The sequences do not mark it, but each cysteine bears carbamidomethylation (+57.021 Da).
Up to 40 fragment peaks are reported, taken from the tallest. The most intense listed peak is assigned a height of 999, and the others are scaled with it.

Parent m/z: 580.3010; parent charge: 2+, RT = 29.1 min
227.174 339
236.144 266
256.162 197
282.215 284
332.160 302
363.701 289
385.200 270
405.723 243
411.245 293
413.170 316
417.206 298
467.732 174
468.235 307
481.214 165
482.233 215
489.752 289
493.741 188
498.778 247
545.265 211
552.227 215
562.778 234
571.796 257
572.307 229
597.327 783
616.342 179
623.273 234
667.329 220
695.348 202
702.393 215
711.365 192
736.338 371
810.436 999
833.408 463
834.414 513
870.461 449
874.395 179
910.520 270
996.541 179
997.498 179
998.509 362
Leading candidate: YSVVNWVHR
Confidence in the match: 98%
PTMs: none | Molecular formula: C54H78N16O13 | Error: -5.2 ppm | Share of listed intensity explained: 31% | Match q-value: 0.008 | From protein: Zinc-dependent metalloprotease, MMP subfamily 2 (CCNA_03467, A0A0H3CF07) | Position in protein: 355-363 | Species: Caulobacter vibrioides | Precursor neutral mass: 1158.587 Da
Interpreted peaks: b3-H2O at 332.160, y6 2+ at 405.723, y3 at 411.245, y8 2+ at 498.778, b5-H2O at 545.265, precursor-NH3 2+ at 571.796, y4 at 597.327, y5 at 711.365, y6 at 810.436, y8 at 996.541

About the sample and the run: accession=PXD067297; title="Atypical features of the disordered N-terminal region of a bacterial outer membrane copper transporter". Material from Caulobacter vibrioides NA1000 was analysed. Periplasmic/OM extraction with Zwittergent, FASP digestion with trypsin or trypsin/Glu-C, nanoElute C18 column, timsTOF Pro PASEF, Mascot search. Experimental condition: strain: NA1000; medium: PYE. The peptides come from proteins digested with trypsin. These spectra were measured on timsTOF Pro.